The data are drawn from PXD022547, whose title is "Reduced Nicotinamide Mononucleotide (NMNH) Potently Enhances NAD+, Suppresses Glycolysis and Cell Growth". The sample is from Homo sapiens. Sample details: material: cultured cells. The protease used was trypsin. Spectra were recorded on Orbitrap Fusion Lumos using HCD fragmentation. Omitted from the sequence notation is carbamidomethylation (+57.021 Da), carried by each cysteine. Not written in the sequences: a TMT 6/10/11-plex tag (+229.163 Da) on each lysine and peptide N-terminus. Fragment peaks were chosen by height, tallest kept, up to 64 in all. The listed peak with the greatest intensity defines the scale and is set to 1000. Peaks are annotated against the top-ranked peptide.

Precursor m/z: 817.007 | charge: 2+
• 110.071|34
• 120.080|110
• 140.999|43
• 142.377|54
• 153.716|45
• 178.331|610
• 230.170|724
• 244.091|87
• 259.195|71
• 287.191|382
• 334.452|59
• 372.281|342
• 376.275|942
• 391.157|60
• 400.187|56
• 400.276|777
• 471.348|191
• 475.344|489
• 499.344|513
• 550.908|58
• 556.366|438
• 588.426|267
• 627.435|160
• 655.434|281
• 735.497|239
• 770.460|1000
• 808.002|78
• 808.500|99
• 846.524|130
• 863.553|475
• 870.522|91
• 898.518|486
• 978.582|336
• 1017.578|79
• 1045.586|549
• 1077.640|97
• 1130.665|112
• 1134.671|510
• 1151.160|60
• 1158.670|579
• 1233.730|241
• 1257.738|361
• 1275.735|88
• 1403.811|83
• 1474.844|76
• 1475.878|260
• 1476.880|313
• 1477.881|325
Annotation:
mz,ion
376.275,y1 +K
475.344,y2 +V
588.426,y3 +L
735.497,y4 +F
863.553,y5 +Q
978.582,y6 +D
1077.640,y7 +V
1134.671,y8 +G
1233.730,y9 +V
287.191,b1 +G
400.276,b2 +L
499.344,b3 +V
556.366,b4 +G
655.434,b5 +V
770.460,b6 +D
898.518,b7 +Q
1045.586,b8 +F
1158.670,b9 +L
1257.738,b10 +V
846.524,y5-17
259.195,a1
372.281,a2
471.348,a3
627.435,a5
870.522,a7
808.002,parent-18^2
808.500,parent-17^2
244.091,int. DQ
120.080,immonium F
230.170,tag ion
Candidate: GLVGVDQFLVK
Assignment confidence: confident, 99%
Calculated mass: 1632.0016 Da
Intensity explained: 82%
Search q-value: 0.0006
Organism: Homo sapiens
Observed mass: 1631.999 Da
Termini: one end was not made by the enzyme
Residues whose order the peaks leave open: none